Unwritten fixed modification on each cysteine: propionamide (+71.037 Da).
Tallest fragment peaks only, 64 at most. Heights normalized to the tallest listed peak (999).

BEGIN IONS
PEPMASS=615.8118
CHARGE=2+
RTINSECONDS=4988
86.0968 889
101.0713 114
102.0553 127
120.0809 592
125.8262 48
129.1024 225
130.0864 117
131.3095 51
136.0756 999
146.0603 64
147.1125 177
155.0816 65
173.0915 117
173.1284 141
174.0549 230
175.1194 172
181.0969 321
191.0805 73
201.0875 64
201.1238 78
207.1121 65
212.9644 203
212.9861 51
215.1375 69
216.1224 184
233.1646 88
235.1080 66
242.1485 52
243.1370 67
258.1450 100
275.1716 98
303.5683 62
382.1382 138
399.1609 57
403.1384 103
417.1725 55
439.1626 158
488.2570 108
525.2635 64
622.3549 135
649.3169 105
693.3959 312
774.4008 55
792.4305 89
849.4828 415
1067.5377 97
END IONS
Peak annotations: Y immonium (136.0756), L/I immonium (86.0968), F immonium (120.0809), y8 (849.4828), y6 (693.3959), y1-18 (129.1024), y1 (147.1125), b3 (439.1626), b2 (382.1382), y5 (622.3549), y1-17 (130.0864), Q immonium (101.0713), y2-17 (258.1450), y2 (275.1716), y9 (1067.5377), internal SF (235.1080), internal SF-28 (207.1121), internal LQ (242.1485)
Sequence: YW[+31.9898]GVASFLQK
Conf.: 90%
Molecular formula: C59H83N13O16 | Precursor error: +0.8 ppm | Matched intensity: 62% | Backbone bonds with an ion: 7 of 9 | Protein: Retinol-binding protein 4 (RBP4, P18902) | Location: 90-99 | Organism: Bos taurus | Order not shown by the fragments: S6-L8

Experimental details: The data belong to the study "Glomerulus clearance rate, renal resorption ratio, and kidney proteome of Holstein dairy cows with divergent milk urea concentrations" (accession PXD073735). Sample from Bos taurus. Recorded for this sample: strain: German Holstein; material: kidney cortex and medulla; medium: total mixed ration, 15% crude protein. The enzyme used for digestion was trypsin. Instrument for these spectra: Q Exactive HF.